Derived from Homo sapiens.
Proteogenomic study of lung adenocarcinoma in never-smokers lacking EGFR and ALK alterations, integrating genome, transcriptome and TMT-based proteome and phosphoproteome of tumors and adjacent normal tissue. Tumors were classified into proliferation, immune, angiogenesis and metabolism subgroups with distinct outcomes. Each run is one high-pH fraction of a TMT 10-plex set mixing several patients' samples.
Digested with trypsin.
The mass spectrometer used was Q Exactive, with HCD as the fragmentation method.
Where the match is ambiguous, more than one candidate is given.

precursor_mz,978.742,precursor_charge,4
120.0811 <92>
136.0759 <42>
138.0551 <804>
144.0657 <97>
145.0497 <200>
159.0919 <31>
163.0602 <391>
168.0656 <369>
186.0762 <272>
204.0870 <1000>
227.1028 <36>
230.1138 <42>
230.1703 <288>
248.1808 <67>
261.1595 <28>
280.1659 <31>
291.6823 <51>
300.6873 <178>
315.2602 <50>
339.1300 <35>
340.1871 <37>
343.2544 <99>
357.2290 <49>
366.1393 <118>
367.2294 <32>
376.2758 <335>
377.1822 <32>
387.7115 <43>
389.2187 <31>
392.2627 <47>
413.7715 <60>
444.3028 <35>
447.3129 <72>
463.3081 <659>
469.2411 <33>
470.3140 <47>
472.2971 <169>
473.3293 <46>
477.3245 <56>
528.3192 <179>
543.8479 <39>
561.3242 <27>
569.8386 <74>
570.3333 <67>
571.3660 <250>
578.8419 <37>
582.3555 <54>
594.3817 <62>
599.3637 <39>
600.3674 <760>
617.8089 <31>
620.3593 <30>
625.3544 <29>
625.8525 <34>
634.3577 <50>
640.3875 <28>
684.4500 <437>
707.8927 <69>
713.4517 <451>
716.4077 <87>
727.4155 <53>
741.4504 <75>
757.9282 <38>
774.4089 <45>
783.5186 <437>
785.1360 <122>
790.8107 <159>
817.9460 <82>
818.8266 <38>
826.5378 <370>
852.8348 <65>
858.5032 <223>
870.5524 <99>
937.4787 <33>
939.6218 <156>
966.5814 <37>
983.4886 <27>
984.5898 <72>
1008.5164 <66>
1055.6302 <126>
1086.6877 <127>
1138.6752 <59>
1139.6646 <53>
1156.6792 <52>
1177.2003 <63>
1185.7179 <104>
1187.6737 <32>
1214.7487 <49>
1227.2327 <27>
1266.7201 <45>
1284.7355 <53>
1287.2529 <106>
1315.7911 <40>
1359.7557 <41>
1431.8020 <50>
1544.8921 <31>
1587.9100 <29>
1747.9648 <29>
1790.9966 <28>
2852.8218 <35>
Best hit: (tmt)-IEVLVSN(HexNAc2Hex7)ATQFIILHSK(tmt) selected as M+1
Estimated confidence: 90%
Modifications: a TMT 6/10/11-plex tag on the N-terminus, an N-glycan of composition HexNAc2Hex7 on N7 and a TMT 6/10/11-plex tag on K17 | Formula: C162[13C]8H282N26[15N]2O74 | Intensity explained: 76% | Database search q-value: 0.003 | Protein's organism: Homo sapiens | Measured neutral mass: 3910.939 Da (M+1 peak) | Order taken from the database: none
Annotation: 120.0811 = Imm-F | 138.0551 = ox HexNAc fragment | 144.0657 = ox HexNAc fragment | 168.0656 = ox HexNAc-2H2O | 186.0762 = ox HexNAc-H2O | 204.0870 = ox HexNAc | 230.1138 = TQ internal | 230.1703 = whole tag | 261.1595 = FI internal | 291.6823 = y3-18^2 | 300.6873 = y3^2 | 315.2602 = a1 | 343.2544 = b1 | 357.2290 = y4^2 | 366.1393 = ox HexHexNAc | 376.2758 = y1 | 377.1822 = TQF internal | 389.2187 = QFI internal | 413.7715 = y5^2 | 444.3028 = a2 | 463.3081 = y2 | 470.3140 = y6^2 | 472.2971 = b2 | 543.8479 = y7^2 | 571.3660 = b3 | 582.3555 = y3-18 | 599.3637 = y8-17^2 | 600.3674 = y3 | 684.4500 = b4 | 713.4517 = y4 | 783.5186 = b5 | 790.8107 = Y0^3 | 826.5378 = y5 | 858.5032 = Y1^3 | 870.5524 = b6 | 939.6218 = y6 | 966.5814 = b7-18 | 984.5898 = b7 | 1055.6302 = b8 | 1086.6877 = y7 | 1138.6752 = b9-18 | 1156.6792 = b9 | 1185.7179 = Y0^2 | 1214.7487 = y8 | 1266.7201 = b10-18 | 1284.7355 = b10 | 1287.2529 = Y1^2 | 1315.7911 = y9 | 1431.8020 = b11 | 1544.8921 = b12 | 1587.9100 = y12